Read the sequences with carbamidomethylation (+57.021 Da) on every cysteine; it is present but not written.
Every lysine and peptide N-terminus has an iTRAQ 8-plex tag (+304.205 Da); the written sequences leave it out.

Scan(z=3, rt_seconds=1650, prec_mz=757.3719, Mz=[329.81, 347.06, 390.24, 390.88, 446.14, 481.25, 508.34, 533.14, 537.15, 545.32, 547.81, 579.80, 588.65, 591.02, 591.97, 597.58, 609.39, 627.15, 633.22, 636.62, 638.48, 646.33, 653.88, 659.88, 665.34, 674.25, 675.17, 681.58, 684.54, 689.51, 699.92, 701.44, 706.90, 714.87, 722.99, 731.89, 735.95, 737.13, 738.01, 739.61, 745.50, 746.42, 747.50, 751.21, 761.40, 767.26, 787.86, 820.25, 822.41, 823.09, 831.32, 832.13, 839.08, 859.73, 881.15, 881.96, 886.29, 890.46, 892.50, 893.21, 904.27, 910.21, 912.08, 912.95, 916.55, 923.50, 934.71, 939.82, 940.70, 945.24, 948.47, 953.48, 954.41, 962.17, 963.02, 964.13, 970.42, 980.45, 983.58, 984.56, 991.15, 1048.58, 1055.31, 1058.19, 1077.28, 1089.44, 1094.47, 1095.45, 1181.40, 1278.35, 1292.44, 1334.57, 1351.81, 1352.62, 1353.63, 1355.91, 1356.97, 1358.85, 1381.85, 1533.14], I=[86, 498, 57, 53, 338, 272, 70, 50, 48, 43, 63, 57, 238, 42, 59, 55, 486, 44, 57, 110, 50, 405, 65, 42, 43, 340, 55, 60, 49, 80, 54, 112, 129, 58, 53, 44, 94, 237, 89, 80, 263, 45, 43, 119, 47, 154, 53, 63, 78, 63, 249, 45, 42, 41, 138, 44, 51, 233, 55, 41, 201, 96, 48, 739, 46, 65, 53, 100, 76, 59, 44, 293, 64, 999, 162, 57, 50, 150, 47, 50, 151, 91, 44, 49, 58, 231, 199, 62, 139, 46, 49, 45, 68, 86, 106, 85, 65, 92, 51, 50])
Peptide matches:
1) DLIDEAQSNGWQYVGDR	near certain
PTMs: only the fixed ones | Monoisotopic mass: 2269.0918 Da | Error: +0.9 ppm | Matched intensity: 55% | Source protein: Repressible alkaline phosphatase (PHO8, P11491) | Residues: 239-255 | Stretches of unproven order: D1-L2, A6-Q7
Peak assignments:
y(3): 347.06
y(4): 446.14
y(5): 609.39
y(6): 737.13
y(7): 923.50
y(8): 980.45
y(9): 1094.47
y(9)^2: 547.81
y(10): 1181.40
b(2): 533.14
b(3): 646.33
b(4): 761.40
b(5): 890.46
b(7): 1089.44
b(8)^2: 588.65
b(10)^2: 674.25
b(11)^2: 767.26
b(12)^2: 831.32
b(13)^2: 912.95
b(14)^2: 962.17
b(15)^2: 991.15
b(16)^2: 1048.58
b(14)-18^2: 953.48
y(6)+i: 738.01
y(9)+i: 1095.45

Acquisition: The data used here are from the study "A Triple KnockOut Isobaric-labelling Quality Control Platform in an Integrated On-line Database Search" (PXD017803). The sample analysed here came from Saccharomyces cerevisiae. Proteolysis: trypsin. Fragmentation | CID. Fragment m/z values are accurate only to about 0.5.